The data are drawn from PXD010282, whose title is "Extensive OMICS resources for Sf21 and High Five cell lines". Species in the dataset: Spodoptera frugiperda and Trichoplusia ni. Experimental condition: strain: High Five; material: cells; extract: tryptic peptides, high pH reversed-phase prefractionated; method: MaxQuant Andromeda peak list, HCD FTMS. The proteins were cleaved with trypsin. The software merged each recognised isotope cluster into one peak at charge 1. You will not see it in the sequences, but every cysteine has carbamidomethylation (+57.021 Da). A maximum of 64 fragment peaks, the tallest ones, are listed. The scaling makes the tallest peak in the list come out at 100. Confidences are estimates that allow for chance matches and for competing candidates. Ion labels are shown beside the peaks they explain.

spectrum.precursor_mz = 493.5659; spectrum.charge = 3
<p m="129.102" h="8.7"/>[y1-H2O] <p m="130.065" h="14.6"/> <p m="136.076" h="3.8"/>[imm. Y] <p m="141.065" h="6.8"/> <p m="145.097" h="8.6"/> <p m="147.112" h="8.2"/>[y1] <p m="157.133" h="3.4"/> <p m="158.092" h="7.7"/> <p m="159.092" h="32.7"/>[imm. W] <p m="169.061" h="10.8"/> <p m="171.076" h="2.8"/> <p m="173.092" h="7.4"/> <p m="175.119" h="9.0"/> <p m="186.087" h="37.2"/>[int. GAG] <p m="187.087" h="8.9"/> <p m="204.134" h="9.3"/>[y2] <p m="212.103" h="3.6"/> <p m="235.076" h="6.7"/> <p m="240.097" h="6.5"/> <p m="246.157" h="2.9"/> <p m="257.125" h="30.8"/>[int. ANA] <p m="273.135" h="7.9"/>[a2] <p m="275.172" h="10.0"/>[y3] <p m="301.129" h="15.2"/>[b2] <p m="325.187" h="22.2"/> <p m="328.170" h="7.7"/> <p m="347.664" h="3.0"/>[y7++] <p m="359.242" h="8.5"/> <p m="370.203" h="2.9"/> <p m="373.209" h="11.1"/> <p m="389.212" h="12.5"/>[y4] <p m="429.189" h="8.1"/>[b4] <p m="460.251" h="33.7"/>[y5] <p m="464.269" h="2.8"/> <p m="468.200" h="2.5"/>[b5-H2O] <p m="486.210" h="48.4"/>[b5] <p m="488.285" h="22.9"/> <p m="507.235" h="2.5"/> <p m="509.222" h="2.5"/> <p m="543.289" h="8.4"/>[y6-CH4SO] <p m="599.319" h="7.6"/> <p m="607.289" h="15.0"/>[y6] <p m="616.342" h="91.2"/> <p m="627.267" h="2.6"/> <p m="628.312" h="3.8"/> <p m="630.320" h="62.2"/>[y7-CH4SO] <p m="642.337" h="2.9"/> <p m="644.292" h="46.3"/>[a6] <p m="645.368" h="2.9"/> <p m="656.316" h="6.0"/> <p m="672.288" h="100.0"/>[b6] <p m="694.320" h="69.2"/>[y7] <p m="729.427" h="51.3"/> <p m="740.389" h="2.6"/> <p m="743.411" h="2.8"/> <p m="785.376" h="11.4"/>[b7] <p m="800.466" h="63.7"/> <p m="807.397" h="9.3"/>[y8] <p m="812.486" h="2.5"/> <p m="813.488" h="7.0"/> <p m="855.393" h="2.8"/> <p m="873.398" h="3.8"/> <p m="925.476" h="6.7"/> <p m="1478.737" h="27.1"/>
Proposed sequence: HYGAGWLSM(+15.99)ANAGK (confident, 99%)
Formula: C65H95N19O19S
Error: -0.9 ppm
Matched intensity: 56%